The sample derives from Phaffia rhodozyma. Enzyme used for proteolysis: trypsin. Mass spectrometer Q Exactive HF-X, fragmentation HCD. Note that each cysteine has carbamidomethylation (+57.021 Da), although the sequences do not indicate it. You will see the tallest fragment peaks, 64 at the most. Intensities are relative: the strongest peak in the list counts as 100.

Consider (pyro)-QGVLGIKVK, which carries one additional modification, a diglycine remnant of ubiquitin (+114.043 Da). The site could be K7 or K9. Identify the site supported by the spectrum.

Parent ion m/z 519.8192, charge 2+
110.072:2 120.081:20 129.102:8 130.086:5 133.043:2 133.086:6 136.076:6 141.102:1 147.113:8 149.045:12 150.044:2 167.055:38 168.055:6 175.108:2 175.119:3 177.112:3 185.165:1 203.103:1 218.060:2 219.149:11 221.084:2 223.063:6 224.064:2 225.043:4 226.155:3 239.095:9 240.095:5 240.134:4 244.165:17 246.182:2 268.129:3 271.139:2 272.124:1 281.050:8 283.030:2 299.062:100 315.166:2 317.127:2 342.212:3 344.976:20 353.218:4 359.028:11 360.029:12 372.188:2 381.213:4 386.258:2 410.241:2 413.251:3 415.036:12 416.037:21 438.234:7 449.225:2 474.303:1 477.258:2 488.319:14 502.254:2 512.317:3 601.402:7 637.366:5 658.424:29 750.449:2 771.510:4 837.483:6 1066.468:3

For y1 at 147.113 and y2 at 246.182, K7 gives a match and placement on K9 gives none. With the modification at K7, the peptide reads (pyro)-QGVLGIK(gg)VK.

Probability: 0.99
Assignments: 129.102 y1-H2O; 130.086 y1-NH3; 147.113 y1; 240.134 a3; 246.182 y2; 268.129 b3; 353.218 a4; 381.213 b4; 386.258 y6++; 410.241 a5; 438.234 b5; 488.319 y3; 601.402 y4; 658.424 y5; 771.510 y6